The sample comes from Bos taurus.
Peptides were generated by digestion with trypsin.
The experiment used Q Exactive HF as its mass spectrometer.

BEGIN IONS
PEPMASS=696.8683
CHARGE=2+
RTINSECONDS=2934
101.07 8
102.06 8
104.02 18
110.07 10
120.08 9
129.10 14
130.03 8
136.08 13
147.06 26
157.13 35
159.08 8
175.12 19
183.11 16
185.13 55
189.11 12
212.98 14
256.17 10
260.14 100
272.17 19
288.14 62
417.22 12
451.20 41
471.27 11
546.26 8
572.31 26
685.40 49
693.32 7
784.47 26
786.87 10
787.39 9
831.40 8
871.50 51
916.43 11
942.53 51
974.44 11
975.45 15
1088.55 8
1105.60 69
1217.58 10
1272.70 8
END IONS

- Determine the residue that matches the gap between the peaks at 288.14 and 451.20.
  The peaks are 163.06 apart, matching tyrosine (Y) with residue mass 163.06.

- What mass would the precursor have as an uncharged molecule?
  Multiplying (m/z − 1.00728) by 2 gives a neutral mass of 1391.722 Da.

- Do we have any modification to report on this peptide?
  Yes, record propionamide on C1.

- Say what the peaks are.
  101.07	imm Q
136.08	imm Y
147.06	a1
159.08	int. AS
175.12	y1
260.14	a2
272.17	y2
288.14	b2
451.20	b3
471.27	y4
572.31	y5
685.40	y6
784.47	y7
871.50	y8
942.53	y9
1105.60	y10

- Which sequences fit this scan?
  C(+71.04)LYASVLTAQPR, probability 99%